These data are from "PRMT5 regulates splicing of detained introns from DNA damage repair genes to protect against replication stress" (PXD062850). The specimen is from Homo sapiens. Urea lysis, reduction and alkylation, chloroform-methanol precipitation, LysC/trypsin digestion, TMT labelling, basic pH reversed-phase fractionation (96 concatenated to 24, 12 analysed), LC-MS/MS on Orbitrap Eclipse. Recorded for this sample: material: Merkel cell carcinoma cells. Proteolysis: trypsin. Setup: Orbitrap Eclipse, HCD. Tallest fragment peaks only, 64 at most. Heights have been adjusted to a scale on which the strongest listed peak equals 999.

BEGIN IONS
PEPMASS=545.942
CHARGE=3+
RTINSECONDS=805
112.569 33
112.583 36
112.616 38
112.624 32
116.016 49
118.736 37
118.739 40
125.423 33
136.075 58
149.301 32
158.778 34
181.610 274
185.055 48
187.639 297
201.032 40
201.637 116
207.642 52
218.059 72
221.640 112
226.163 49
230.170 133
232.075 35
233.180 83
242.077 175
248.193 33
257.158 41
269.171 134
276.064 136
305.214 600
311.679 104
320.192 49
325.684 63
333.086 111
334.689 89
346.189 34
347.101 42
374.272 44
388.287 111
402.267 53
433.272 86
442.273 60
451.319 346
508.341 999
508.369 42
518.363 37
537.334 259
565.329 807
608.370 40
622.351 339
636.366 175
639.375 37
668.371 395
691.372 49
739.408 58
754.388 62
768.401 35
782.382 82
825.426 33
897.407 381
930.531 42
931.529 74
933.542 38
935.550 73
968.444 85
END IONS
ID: (+304.21)-PYGC(+57.02)DAC(+57.02)GK(+304.21)
Certainty: probable, 90%
Could also be: none close
Mods: a TMTpro tag on the N-terminus, carbamidomethylation on C4, carbamidomethylation on C7 and a TMTpro tag on K9
Chemical formula: C57[13C]14H112N14[15N]4O21S2
Monoisotopic mass: 1634.8042 Da
Share of listed intensity explained: 62%
Bond coverage: 8 of 8
Precursor neutral mass: 1634.804 Da
Residues the ladder does not order: none
Fragment ions: imm Y at 136.075; internal GC(+57.02) at 218.059; y1++ at 226.163; internal AC(+57.02) at 232.075; internal C(+57.02)D at 276.064; intact tag at 305.214; internal GC(+57.02)D at 333.086; y3++ at 334.689; internal C(+57.02)DA at 347.101; a1 at 374.272; b1 at 402.267; y1 at 451.319; y2 at 508.341; a2 at 537.334; b2 at 565.329; b3 at 622.351; y3 at 668.371; y4 at 739.408; a4 at 754.388; b4 at 782.382; b5 at 897.407; b6 at 968.444